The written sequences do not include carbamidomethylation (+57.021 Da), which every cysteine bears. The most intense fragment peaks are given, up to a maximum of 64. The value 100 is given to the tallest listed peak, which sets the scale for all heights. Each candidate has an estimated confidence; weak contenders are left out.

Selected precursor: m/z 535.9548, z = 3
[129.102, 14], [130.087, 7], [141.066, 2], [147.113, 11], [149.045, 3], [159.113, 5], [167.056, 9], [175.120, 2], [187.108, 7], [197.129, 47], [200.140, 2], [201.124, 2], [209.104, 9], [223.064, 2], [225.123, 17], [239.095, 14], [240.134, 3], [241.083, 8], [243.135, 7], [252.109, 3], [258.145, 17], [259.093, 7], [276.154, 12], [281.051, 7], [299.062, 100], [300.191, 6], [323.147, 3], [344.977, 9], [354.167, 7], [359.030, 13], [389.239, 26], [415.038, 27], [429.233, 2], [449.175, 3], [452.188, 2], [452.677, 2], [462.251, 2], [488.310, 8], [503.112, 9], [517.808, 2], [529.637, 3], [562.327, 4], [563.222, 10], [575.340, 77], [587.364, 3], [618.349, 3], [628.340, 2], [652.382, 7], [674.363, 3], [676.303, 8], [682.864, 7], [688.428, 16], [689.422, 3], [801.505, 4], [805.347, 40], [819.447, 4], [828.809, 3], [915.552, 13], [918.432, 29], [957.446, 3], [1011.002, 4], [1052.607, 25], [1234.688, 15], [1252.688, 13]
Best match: [Gln->pyro-Glu]-QLEEAHNLISVLEK
Certainty: 99%
Other contenders: n/a
Calculated monoisotopic mass: 1604.8410 Da
Backbone bonds with an ion: 12 of 13
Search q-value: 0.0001
From protein: Merozoite surface protein 1 (MSP1, Q8I0U8)
Observed mass: 1604.843 Da
Residues the ladder does not order: Q1-L2
What each peak is:
[129.102, 14] "y1-H2O", [130.087, 7] "y1-NH3", [141.066, 2] "?", [147.113, 11] "y1", [149.045, 3] "?", [159.113, 5] "internal SV-CO", [167.056, 9] "?", [175.120, 2] "?", [187.108, 7] "internal SV", [197.129, 47] "a2", [200.140, 2] "?", [201.124, 2] "internal IS", [209.104, 9] "internal AH", [223.064, 2] "?", [225.123, 17] "b2", [239.095, 14] "?", [240.134, 3] "?", [241.083, 8] "internal EE-H2O", [243.135, 7] "internal LE", [252.109, 3] "internal HN", [258.145, 17] "y2-H2O", [259.093, 7] "internal EE", [276.154, 12] "y2", [281.051, 7] "?", [299.062, 100] "?", [300.191, 6] "internal ISV", [323.147, 3] "internal AHN", [344.977, 9] "?", [354.167, 7] "b3", [359.030, 13] "?", [389.239, 26] "y3", [415.038, 27] "?", [429.233, 2] "internal SVLE", [449.175, 3] "?", [452.188, 2] "internal EAHN", [452.677, 2] "?", [462.251, 2] "?", [488.310, 8] "y4", [503.112, 9] "?", [517.808, 2] "y9-H2O²⁺", [529.637, 3] "?", [562.327, 4] "y10²⁺", [563.222, 10] "?", [575.340, 77] "y5", [587.364, 3] "?", [618.349, 3] "?", [628.340, 2] "?", [652.382, 7] "?", [674.363, 3] "?", [676.303, 8] "?", [682.864, 7] "?", [688.428, 16] "y6", [689.422, 3] "?", [801.505, 4] "y7", [805.347, 40] "b7", [819.447, 4] "?", [828.809, 3] "?", [915.552, 13] "y8", [918.432, 29] "b8", [957.446, 3] "?", [1011.002, 4] "?", [1052.607, 25] "y9", [1234.688, 15] "y11-H2O", [1252.688, 13] "y11"

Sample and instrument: Organism(s): Plasmodium falciparum 3D7. Conditions of this sample: strain: 3D7; material: schizont-stage parasites (saponin-lysed infected erythrocytes); treatment: vehicle (DMSO); time: 11 hours labelling, 34 to 45 hours post-invasion; medium: RPMI 1640 with Albumax II; extract: YnMyr-labelled proteins, neutravidin enriched. Digested with trypsin. The spectra were recorded on Q Exactive.